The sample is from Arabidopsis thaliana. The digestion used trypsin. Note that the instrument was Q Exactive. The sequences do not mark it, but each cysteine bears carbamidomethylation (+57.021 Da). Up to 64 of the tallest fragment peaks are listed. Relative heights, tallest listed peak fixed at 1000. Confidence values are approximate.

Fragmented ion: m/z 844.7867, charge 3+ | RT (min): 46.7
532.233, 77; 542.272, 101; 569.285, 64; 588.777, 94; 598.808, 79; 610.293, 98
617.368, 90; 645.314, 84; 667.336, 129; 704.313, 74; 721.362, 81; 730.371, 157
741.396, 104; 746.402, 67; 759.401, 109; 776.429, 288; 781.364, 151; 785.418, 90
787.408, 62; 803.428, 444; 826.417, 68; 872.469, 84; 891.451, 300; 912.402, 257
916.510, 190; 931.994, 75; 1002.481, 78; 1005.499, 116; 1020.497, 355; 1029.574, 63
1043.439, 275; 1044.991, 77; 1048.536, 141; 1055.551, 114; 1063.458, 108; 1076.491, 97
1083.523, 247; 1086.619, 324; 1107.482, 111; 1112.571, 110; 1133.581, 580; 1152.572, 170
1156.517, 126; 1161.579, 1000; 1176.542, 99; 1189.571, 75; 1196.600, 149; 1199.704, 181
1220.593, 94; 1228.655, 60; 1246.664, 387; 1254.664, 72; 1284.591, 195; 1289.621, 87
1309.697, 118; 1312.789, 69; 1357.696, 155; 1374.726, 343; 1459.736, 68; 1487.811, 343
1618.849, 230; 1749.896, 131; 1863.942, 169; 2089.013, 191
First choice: unknown